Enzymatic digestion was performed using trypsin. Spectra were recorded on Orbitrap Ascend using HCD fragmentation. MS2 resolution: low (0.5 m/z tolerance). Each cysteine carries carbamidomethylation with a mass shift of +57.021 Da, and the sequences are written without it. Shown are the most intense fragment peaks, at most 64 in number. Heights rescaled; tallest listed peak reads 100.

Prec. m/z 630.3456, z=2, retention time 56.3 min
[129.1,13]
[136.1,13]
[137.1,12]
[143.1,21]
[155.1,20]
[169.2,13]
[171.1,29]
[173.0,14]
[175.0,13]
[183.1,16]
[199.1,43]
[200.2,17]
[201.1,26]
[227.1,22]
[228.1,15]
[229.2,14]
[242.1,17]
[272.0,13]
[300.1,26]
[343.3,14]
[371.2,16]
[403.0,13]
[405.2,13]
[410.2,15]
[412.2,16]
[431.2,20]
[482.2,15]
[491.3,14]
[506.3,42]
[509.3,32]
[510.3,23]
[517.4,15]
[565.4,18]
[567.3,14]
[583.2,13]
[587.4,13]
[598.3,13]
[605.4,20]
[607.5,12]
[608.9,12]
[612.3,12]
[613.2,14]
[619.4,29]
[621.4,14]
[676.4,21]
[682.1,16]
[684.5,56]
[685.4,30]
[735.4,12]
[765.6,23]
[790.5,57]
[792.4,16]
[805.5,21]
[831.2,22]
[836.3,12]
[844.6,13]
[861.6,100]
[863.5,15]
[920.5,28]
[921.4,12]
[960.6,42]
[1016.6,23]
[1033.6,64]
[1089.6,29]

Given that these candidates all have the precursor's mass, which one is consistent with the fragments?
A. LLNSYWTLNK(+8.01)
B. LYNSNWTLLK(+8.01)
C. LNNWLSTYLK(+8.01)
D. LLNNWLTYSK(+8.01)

The answer is D. Matched b and y ions per candidate: 4 for A, 2 for B, 4 for C and 10 for D.

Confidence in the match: almost certain, 99%
Identified fragments:
y8+: 1033.6
a2+: 199.1
y4+: 506.3
y5+: 619.4
b2+: 227.1
y6+: 805.5
y1+: 155.1
y2+: 242.1
y8++: 517.4
prec-H2O++: 621.4
immonium Y: 136.1
y3+: 405.2